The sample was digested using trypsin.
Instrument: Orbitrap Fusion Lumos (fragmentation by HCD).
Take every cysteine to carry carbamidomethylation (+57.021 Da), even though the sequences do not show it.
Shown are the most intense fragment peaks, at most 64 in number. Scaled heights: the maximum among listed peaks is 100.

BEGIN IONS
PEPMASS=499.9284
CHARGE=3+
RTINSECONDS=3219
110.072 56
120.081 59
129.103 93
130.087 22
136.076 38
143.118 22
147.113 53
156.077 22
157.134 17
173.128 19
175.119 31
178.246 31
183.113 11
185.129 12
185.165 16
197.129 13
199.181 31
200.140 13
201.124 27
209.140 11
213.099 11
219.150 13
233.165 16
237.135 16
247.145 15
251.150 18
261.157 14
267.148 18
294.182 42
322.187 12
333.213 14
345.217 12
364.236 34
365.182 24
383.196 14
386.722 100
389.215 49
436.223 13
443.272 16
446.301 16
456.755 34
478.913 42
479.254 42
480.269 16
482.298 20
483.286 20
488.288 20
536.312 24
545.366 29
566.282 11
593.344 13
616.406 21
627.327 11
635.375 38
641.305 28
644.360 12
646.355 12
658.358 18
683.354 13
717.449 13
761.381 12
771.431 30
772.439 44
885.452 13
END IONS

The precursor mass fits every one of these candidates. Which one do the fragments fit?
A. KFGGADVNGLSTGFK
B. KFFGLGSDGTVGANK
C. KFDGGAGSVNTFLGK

B, sequence KFFGLGSDGTVGANK.

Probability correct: 99%
Peak identities: 147.113: y(1), 261.157: y(2), 389.215: y(4), 488.288: y(5), 646.355: y(7), 761.381: y(8), 480.269: b(4), 593.344: b(5), 129.103: y(1)-H2O, 130.087: y(1)-NH3, 120.081: imm F